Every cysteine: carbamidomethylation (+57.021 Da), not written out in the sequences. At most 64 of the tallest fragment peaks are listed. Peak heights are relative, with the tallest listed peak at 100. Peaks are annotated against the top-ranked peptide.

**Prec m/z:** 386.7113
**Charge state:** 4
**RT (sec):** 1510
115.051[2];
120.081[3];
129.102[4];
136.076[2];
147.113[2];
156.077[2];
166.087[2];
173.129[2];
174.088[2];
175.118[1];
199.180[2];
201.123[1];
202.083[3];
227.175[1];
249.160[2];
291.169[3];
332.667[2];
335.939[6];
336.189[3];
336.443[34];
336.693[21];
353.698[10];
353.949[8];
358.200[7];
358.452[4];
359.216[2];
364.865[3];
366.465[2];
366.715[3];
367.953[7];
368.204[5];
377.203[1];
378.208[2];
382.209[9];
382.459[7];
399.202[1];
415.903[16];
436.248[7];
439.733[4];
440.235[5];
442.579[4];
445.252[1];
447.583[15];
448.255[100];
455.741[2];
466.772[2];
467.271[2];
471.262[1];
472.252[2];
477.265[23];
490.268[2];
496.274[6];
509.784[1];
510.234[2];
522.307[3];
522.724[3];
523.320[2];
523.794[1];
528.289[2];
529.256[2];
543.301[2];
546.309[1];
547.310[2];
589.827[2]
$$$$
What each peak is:
- y12^3, 448.26
- y12^4, 336.44
- y13^3, 477.27
- y12^4 iso1, 336.69
- y11^3, 415.90
- precursor-H2O^4, 382.21
- y8^2, 436.25
- precursor-NH3^4, 382.46
- y13^4, 358.20
- y14^3, 496.27
- y13^4 iso1, 358.45
- b3, 202.08
- y8^3, 291.17
- imm(F), 120.08
- b2, 115.05
- y6^2, 359.22
- a3, 174.09
- y9^2, 509.78
- y1, 175.12
ID: GGSPARFPGFRPAAR
Confidence: 95%
Runners-up: nothing close
Modified residues: none
Elemental formula: C69H106N24O17
Calculated monoisotopic mass: 1542.8168 Da
Intensity explained: 65%
Bonds covered: 8 of 14
Residues the ladder does not order: A5-R6, P8-G9, F10-A14

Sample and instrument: The sample: run type: standard. Note that fragmentation was by HCD. The sample consists of synthetic peptides.